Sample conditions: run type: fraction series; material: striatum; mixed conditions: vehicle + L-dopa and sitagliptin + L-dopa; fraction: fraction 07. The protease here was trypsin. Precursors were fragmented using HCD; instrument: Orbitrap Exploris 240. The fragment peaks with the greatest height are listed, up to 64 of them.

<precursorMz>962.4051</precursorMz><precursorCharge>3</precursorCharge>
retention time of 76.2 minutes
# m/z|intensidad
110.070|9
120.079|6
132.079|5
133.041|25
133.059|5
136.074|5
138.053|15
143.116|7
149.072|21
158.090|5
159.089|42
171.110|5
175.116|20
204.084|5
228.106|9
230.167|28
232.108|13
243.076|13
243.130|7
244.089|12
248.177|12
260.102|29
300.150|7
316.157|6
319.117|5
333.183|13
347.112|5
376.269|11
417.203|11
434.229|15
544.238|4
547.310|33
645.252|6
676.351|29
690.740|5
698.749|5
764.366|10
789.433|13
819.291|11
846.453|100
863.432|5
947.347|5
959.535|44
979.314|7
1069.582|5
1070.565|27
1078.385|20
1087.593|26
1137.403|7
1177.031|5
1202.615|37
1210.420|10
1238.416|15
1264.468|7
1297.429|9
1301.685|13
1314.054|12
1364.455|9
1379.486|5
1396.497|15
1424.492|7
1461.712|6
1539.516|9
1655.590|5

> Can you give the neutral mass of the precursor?
Mass (neutral) 2884.193 Da, computed as (m/z − 1.00728) × 3.

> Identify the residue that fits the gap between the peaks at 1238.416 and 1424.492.
Spacing 186.076 -> tryptophan (W), residue mass 186.079.

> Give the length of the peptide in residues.
Number of residues: 24.

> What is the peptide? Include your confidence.
MQC[Carbamidomethyl]DQSRGDC[Carbamidomethyl]WC[Carbamidomethyl]VDQLGLELTGTR
Confidence in the match: very high, 99%
Not ruled out: -

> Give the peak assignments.
175.116	y1
333.183	y3
434.229	y4
547.310	y5
676.351	y6
789.433	y7
846.453	y8
959.535	y9
1087.593	y10
1202.615	y11
1301.685	y12
1461.712	y13
260.102	b2
1078.385	b9
1238.416	b10
1424.492	b11
158.090	y1-NH3
316.157	y3-NH3
417.203	y4-NH3
1069.582	y10-H2O
1070.565	y10-NH3
243.076	b2-NH3
232.108	a2
1210.420	a10
1396.497	a11
143.116	LG-CO internal
171.110	LG internal
243.130	LE internal
244.089	DQ internal
300.150	GLE internal
319.117	C[Carbamidomethyl]W-CO internal
347.112	C[Carbamidomethyl]W internal
133.041	imm. C(cam)
159.089	imm. W